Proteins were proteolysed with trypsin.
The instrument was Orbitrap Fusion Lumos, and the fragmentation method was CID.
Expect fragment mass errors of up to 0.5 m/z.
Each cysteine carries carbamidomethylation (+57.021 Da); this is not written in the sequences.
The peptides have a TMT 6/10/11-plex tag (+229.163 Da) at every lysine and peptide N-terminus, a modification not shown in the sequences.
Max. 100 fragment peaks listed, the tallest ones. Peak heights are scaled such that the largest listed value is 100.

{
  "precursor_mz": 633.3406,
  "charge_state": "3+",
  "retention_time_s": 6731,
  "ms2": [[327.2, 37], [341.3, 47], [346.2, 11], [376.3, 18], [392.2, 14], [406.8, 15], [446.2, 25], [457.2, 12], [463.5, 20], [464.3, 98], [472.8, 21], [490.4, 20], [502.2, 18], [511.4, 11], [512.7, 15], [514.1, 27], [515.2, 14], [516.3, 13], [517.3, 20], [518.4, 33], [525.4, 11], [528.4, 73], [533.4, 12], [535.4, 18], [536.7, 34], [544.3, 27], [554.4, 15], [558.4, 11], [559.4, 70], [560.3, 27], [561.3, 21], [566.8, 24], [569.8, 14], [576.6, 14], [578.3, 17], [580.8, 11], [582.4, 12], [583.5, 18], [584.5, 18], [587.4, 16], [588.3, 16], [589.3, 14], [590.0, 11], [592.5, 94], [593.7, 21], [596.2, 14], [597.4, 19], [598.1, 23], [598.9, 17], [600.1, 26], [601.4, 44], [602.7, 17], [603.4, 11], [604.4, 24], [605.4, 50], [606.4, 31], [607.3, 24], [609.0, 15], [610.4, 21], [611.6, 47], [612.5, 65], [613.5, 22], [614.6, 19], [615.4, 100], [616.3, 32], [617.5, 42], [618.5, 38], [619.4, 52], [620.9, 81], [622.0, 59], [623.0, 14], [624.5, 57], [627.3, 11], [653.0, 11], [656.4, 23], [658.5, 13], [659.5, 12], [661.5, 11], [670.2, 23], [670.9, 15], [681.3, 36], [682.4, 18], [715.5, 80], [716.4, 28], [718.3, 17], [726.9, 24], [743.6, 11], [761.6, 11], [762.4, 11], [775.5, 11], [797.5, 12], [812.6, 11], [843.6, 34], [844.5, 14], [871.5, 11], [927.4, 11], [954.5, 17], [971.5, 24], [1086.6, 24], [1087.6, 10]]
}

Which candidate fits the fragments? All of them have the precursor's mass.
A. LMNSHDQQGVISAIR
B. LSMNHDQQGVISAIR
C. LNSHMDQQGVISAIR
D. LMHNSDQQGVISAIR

Answer: C

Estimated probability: 99%
Marked peaks:
446.2 → y4
559.4 → y5
658.5 → y6
715.5 → y7
843.6 → y8
971.5 → y9
1086.6 → y10
457.2 → b2
681.3 → b4
927.4 → b6
464.3 → b6++
528.4 → b7++
592.5 → b8++
620.9 → b9++
726.9 → b11++
341.3 → y3-H2O or b4++
560.3 → y5 iso1
682.4 → b4 iso1
716.4 → y7 iso1
844.5 → y8 iso1
1087.6 → y10 iso1